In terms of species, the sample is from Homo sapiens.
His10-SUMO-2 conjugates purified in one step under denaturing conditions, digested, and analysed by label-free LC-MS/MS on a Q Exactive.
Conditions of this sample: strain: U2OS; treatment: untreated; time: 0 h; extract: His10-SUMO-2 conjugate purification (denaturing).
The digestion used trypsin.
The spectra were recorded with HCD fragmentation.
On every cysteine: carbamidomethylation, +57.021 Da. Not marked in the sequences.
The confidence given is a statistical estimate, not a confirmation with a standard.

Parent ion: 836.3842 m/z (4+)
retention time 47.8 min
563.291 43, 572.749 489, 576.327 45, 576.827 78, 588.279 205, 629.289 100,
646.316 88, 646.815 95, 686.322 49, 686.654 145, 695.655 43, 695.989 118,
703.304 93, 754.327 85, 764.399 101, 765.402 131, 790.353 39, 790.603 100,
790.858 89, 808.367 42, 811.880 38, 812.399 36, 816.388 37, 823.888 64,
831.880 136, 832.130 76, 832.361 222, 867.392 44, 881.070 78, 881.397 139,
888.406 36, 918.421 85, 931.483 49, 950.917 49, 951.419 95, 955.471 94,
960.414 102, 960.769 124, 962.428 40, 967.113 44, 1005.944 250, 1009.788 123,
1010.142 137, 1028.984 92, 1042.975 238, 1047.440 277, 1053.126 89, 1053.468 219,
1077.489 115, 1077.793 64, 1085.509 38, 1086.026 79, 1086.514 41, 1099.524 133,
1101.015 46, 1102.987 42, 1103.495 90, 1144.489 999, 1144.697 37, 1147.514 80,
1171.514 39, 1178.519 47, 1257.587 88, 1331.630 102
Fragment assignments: y4 588.279; y5 +D 703.304; y7 +QE 960.414; y8 +S 1047.440; y9 +P 1144.489; y9++ 572.749; y10 +L 1257.587; y10++ 629.289; y17++ 1005.944; y19++ +GH 1102.987; y20++ +H 1171.514; y22+++ +WL 881.070; y26+++ 1053.126; b11 1331.630; b18++ 1042.975; b18+++ 695.655; b19++ +L 1099.524; precursor-NH3++++ 831.880; b18+++ M+1 695.989; precursor-NH3++++ M+1 832.130; y22+++ M+1 881.397; y26+++ M+1 1053.468; y19++ M+1 1103.495
Ranked matches: {"LAMEQQWLHGHPHMHGGHLPSQEDYYSR picked at isotope +1": "fairly confident, 90%"}
Modified residues: none
Molecular formula: C147H209N45O42S2
Calculated monoisotopic mass: 3340.5043 Da
Cleavages seen: 11 of 27
Protein match: Arginine-glutamic acid dipeptide repeats protein (RERE, Q9P2R6)
Location: 1530-1557
Observed mass: 3341.508 Da (M+1 peak)
Stretches of unproven order: L1-A2, M3-Q6, W7-L8, G10-H11, P12-H18, Q22-E23, Y25-R28